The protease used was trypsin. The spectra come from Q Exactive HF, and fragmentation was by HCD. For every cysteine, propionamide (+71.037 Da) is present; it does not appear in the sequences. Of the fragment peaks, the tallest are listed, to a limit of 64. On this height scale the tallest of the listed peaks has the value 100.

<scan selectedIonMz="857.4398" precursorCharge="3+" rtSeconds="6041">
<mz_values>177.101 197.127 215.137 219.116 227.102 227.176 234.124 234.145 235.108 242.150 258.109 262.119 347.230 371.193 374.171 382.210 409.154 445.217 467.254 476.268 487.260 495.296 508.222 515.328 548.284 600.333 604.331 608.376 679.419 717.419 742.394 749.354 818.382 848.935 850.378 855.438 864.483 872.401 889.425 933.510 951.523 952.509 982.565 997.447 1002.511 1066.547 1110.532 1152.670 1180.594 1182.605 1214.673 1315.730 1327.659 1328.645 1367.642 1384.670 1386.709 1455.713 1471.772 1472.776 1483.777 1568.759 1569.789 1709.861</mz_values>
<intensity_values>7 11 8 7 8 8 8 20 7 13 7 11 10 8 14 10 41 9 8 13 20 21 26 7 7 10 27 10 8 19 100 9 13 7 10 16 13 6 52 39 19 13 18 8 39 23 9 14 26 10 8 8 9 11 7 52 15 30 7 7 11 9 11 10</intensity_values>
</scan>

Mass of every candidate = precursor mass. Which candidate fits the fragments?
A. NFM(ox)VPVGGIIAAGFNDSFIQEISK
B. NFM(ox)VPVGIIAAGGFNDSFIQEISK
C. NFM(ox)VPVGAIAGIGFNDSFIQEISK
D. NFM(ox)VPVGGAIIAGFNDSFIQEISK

NFM(ox)VPVGGAIIAGFNDSFIQEISK, choice D.

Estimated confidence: almost certain
Fragment ions: int. VP = 197.127, int. II = 227.176, a2 = 234.124, y2 = 234.145, int. SF = 235.108, int. IQ = 242.150, int. QE = 258.109, b2 = 262.119, y3 = 347.230, int. IQE = 371.193, int. PVGGA = 382.210, b3 = 409.154, y8-H2O(2+) = 467.254, y4 = 476.268, int. PVGGAI = 495.296, b4 = 508.222, y5 = 604.331, y6 = 717.419, b8 = 818.382, y7 = 864.483, b9-NH3 = 872.401, b9 = 889.425, y8-H2O = 933.510, y8 = 951.523, b10 = 1002.511, y9 = 1066.547, y10 = 1180.594, y11 = 1327.659, y12-NH3 = 1367.642, y12 = 1384.670, y13 = 1455.713